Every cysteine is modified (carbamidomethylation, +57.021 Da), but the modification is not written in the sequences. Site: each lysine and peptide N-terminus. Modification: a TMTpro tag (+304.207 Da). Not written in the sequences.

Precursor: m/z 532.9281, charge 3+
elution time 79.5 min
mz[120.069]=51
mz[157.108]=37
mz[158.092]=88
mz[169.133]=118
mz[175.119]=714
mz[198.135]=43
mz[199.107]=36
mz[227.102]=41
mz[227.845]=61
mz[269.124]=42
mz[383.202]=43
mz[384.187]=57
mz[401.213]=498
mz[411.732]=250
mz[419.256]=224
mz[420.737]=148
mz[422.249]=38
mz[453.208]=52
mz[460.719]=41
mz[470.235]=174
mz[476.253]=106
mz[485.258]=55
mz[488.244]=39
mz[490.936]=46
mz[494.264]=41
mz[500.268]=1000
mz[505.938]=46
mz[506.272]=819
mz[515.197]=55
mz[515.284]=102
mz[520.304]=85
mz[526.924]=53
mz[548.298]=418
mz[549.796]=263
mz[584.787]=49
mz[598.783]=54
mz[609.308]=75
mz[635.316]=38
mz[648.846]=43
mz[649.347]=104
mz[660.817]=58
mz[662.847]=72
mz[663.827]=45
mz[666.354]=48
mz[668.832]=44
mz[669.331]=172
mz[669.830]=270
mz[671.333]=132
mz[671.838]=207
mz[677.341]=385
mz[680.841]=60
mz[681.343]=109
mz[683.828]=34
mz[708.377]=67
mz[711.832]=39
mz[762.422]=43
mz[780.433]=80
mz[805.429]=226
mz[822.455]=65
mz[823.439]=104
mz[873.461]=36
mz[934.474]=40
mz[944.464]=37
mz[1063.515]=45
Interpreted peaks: y1 (175.119), y3 (401.213), y7++ (460.719), b1 (419.256), b2 (548.298), b3 (677.341), b5 (873.461), b6++ (515.284), b7++ (598.783), b9++ (711.832), y1-H2O (157.108), y1-NH3 (158.092), y3-H2O (383.202), y3-NH3 (384.187), y4-H3PO4 (470.235), y7-H3PO4 (822.455), y7-H3PO4++ (411.732), y8-H3PO4++ (476.253), b7-H3PO4++ (549.796), b9-H3PO4++ (662.847), a2 (520.304), a3 (649.347), precursor-H3PO4+++ (500.268), precursor-H2O+++ (526.924), internal-EP-CO (199.107), internal-EP (227.102)
Call: NEEPVRS[Phospho]PER, probability 99%
Modifications: phosphorylation on S7
Elemental formula: C57[13C]7H107N18[15N]2O25P
Matched intensity: 58%
Cleavages seen: 7 of 9
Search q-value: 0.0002
Protein: SWI/SNF complex subunit SMARCC1 (SMARCC1, Q92922)
Observed mass: 1595.762 Da

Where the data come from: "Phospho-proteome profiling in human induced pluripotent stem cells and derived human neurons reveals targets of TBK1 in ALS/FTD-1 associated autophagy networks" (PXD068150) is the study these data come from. The sample material stems from Homo sapiens. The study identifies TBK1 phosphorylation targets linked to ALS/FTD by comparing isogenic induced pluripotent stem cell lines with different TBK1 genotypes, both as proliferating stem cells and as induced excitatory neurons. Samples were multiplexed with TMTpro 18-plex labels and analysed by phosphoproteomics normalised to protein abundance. Enzyme used for proteolysis: trypsin. Fragment ions were generated by HCD.